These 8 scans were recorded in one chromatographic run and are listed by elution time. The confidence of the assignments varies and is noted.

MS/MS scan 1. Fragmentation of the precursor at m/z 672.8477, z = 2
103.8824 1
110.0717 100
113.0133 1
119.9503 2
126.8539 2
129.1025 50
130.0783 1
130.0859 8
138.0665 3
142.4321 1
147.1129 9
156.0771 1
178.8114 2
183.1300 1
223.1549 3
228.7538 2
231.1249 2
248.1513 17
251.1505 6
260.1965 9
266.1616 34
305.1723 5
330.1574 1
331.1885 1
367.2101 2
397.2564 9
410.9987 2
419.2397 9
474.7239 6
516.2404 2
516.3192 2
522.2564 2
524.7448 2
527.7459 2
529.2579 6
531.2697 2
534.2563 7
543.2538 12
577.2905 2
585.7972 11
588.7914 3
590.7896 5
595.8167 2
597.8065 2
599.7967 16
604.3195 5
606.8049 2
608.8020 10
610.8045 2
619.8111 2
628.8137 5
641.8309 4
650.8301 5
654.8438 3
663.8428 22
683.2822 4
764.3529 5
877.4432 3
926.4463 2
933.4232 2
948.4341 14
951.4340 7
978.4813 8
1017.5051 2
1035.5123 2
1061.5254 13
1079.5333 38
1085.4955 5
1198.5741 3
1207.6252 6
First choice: HKTTITEDHLK + a sodium ion in place of a proton (+21.982 Da) (site open) [high]
Peak labels:
mz,ion
110.07,H immonium
129.10,y1-H2O
130.09,y1-NH3
147.11,y1
223.15,int. HL-CO
248.15,b2-H2O
251.15,int. HL
260.20,y2
266.16,b2
367.21,b3
397.26,y3
474.72,b8++
531.27,y9-H2O++
534.26,y4
543.25,b9++
590.79,b10-H2O++
599.80,b10++
604.32,y10++
663.84,precursor-H2O++
764.35,y6
877.44,y7
948.43,b8
978.48,y8
1061.53,y9-H2O
1079.53,y9
1085.50,b9
1198.57,b10
1207.63,y10

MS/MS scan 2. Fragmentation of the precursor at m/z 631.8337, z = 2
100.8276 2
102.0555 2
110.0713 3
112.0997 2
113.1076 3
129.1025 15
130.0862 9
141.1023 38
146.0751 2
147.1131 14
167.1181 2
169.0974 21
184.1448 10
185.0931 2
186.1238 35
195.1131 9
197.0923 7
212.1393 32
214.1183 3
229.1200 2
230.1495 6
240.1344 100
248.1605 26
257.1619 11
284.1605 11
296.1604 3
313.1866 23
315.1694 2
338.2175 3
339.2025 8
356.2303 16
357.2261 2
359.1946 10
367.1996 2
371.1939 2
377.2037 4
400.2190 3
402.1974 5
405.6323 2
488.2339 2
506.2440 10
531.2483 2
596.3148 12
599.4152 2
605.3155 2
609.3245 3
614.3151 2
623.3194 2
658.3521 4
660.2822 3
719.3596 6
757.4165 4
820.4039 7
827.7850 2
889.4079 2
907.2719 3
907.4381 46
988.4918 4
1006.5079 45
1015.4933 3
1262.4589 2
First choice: AK(cam)VSTNVEETK [moderate]
Peak labels:
mz,ion
102.06,E immonium
129.10,y1-H2O
130.09,y1-NH3
147.11,y1
186.12,int. NV-CO
214.12,int. NV
229.12,int. VE
230.15,y2-H2O
240.13,b2-NH3
248.16,y2
257.16,b2
315.17,int. TNV
338.22,b3-H2O
339.20,b3-NH3
356.23,b3
359.19,y3-H2O
377.20,y3
402.20,y7-NH3++
488.23,y4-H2O
506.24,y4
596.31,y10++
605.32,y5
623.32,precursor-NH3++
658.35,b6
719.36,y6
757.42,b7
820.40,y7
907.44,y8
988.49,y9-H2O
1006.51,y9

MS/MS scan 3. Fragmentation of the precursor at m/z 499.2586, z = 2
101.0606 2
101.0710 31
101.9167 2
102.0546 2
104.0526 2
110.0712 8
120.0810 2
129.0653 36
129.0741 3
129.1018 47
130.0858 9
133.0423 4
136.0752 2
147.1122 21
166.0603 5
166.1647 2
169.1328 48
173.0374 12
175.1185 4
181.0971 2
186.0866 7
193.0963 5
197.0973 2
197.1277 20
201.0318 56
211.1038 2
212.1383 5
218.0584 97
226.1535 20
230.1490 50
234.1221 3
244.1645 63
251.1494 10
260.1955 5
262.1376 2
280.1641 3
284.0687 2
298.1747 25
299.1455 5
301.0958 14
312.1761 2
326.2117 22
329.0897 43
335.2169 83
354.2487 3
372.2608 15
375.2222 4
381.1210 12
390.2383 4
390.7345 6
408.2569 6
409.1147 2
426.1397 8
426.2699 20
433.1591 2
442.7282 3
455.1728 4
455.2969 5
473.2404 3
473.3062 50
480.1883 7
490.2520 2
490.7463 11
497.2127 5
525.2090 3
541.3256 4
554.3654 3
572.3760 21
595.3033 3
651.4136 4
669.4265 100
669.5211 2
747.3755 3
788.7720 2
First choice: C(cam)GQ(-nh3)PVTKPK [moderate]
Peak labels:
mz,ion
129.10,y1-H2O
130.09,y1-NH3
133.04,a1
147.11,y1
169.13,int. PV-CO
197.13,int. PV
212.14,int. TK-H2O
218.06,b2
226.15,y2-H2O
230.15,int. TK
244.16,y2
280.16,int. PVT-H2O
298.17,int. PVT
301.10,a3
326.21,y6-H2O++
329.09,b3
335.22,y6++
354.25,y3-H2O
372.26,y3
390.73,y7++
409.11,b4-NH3
426.14,b4
426.27,int. PVTK
455.30,y4-H2O
473.31,y4
490.25,precursor-H2O++
490.75,precursor-NH3++
497.21,a5
525.21,b5
554.37,y5-H2O
572.38,y5
651.41,y6-H2O
669.43,y6

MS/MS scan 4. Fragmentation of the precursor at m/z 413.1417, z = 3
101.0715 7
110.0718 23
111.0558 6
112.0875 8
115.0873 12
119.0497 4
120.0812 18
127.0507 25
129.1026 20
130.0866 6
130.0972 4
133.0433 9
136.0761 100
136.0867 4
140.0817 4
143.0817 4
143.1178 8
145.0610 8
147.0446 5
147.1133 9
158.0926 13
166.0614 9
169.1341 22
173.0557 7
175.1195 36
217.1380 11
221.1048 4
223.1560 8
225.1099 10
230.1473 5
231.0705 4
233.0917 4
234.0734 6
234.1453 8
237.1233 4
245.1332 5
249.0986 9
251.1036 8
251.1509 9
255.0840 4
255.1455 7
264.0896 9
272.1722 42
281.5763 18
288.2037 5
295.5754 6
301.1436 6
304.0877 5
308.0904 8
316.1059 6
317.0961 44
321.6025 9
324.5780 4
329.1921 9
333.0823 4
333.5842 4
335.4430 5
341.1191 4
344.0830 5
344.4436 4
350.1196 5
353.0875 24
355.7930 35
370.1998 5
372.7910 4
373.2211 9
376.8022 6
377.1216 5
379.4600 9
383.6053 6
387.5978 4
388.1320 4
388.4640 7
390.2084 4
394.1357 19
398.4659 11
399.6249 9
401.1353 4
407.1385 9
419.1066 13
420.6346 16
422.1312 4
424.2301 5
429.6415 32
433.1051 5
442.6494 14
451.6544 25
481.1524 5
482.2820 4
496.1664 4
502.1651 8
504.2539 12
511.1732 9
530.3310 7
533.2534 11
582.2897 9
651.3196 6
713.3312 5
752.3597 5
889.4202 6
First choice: GDYSEDC(cam)TPR and a calcium ion in place of two protons (+37.947 Da), position not fixed by the fragments [high]
Peak labels:
mz,ion
112.09,R-NH3 immonium
133.04,C(cam) immonium
136.08,Y immonium
145.06,a2
158.09,y1-NH3
173.06,b2
175.12,y1
255.15,y2-NH3
272.17,y2
355.79,y8+++
373.22,y3
394.14,y9+++
399.62,y6-NH3++
407.14,precursor-H2O+++
442.65,y7-H2O++
451.65,y7++
533.25,y4

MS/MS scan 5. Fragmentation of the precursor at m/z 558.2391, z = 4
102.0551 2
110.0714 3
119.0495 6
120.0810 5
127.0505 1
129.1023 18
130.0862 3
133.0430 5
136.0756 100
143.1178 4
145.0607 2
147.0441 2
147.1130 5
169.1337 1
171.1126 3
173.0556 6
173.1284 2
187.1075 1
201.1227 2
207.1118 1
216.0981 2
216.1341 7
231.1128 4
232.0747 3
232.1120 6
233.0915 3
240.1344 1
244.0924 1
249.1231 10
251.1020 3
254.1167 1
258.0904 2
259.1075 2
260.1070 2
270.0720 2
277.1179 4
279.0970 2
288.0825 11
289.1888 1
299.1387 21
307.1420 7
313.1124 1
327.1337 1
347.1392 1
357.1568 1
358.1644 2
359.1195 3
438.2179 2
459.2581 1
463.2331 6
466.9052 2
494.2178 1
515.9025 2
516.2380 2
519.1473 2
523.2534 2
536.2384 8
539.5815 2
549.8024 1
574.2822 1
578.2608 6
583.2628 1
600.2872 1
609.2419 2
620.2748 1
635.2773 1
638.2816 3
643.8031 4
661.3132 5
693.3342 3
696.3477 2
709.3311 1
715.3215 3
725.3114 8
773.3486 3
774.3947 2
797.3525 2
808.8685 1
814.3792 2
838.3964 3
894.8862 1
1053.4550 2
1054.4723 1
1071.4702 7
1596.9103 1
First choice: YYDGDAC(cam)VSKPC(cam)VHN(deam)GVC(cam)K [very high]
Peak labels:
mz,ion
110.07,H immonium
129.10,y1-H2O
130.09,y1-NH3
133.04,C(cam) immonium
136.08,Y immonium
145.06,int. DG-CO
147.11,y1
173.06,int. DG
187.11,int. VS
216.13,int. SK
232.07,int. AC(cam)
232.11,int. C(cam)V-CO
244.09,int. GDA
251.10,int. YD-CO
258.09,int. PC(cam)
260.11,int. C(cam)V
279.10,int. YD
288.08,int. DGD
299.14,a2
307.14,y2
327.13,b2
347.14,int. C(cam)VS
357.16,int. PC(cam)V
358.16,y6++
359.12,int. DGDA
463.23,y4
494.22,int. PC(cam)VH
515.90,y13+++
516.24,y13+++ iso1
536.24,y9++
539.58,y14+++
578.26,y5
600.29,y10++
609.24,int. PC(cam)VHN(deam)
635.28,y17+++
643.80,y11++
693.33,y12++
715.32,y6
773.35,y13++
797.35,y7-NH3
808.87,y14++
814.38,y7
894.89,y16++
1071.47,y9

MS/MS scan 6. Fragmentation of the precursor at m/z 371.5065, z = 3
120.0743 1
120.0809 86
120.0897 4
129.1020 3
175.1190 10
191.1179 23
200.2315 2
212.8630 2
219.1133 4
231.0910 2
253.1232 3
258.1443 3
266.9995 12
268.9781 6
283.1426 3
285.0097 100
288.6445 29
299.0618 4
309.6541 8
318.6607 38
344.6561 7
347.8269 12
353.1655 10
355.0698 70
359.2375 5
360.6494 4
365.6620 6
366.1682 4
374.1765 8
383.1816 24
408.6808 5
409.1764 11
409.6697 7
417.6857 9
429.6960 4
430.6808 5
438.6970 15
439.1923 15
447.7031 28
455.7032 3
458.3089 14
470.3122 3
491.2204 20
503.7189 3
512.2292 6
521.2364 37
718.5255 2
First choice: none found

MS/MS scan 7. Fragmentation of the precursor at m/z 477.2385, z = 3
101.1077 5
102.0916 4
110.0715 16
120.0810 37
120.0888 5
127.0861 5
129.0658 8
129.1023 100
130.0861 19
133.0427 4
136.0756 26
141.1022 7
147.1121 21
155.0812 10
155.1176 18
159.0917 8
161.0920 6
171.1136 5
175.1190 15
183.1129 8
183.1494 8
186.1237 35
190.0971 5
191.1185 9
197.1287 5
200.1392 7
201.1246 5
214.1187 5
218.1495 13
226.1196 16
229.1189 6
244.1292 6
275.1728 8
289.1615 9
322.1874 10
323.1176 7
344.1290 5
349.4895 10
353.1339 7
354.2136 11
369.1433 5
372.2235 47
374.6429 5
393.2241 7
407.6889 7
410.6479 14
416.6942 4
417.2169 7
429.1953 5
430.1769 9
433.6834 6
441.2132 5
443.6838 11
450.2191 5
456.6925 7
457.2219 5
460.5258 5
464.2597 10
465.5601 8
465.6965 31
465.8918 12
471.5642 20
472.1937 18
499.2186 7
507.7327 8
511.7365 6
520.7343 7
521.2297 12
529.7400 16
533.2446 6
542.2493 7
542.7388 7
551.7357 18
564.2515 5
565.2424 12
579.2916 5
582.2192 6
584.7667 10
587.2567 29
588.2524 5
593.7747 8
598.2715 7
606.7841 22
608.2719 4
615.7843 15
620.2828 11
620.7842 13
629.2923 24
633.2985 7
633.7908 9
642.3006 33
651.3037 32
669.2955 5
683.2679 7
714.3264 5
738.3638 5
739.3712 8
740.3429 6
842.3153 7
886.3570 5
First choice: KAFSLTVTGDPGAK, carrying a calcium ion in place of two protons (+37.947 Da) at an undetermined site [high]
Peak labels:
mz,ion
101.11,a1
120.08,F immonium
129.10,y1-H2O
130.09,y1-NH3
147.11,y1
183.11,b2-NH3
200.14,b2
201.12,y2-NH3
218.15,y2
226.12,int. PGA
275.17,y3
354.21,y4-H2O
372.22,y4
417.22,b4-NH3
433.68,y9-NH3++
471.56,precursor-NH3+++
520.73,b10-H2O++
521.23,b10-NH3++
529.74,b10++
533.24,y11-H2O++
542.25,y11++
582.22,y6
598.27,b12-NH3++
606.78,b12++
615.78,y12++
633.30,b13-H2O++
633.79,b13-NH3++
642.30,b13++
651.30,y13++
683.27,y7

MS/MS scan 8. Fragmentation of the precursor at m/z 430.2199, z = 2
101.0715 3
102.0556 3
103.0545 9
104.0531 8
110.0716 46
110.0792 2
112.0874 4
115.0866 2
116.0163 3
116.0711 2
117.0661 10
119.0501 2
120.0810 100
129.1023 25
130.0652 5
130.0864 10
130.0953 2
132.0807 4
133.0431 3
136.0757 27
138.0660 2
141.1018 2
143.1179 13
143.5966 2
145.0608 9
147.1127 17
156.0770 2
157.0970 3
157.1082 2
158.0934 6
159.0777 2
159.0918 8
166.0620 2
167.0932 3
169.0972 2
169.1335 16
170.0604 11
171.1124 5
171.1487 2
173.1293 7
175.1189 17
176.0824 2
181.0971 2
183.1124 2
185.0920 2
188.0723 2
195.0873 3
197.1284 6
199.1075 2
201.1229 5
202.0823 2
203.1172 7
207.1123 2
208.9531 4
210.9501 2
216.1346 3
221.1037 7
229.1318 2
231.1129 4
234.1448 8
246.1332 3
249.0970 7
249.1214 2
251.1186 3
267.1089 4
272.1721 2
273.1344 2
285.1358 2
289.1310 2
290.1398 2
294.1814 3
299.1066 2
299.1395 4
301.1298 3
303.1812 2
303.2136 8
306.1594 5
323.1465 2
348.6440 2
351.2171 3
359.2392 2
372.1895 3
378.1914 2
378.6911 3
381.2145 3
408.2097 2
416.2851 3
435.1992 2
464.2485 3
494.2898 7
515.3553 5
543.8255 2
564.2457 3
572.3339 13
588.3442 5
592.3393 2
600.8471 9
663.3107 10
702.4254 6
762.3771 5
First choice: PVVEEMR [high]
Peak labels:
mz,ion
102.06,E immonium
104.05,M immonium
112.09,R-NH3 immonium
157.11,y1-H2O
158.09,y1-NH3
169.13,a2
175.12,y1
197.13,b2
289.13,y2-NH3
306.16,y2
435.20,y3
564.25,y4
663.31,y5
762.38,y6

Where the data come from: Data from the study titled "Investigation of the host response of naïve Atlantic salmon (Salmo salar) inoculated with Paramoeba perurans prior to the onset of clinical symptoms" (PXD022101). The sample was prepared from Salmo salar. Sample details: material: blood serum. Proteins were digested with trypsin. Measured on Q Exactive (HCD).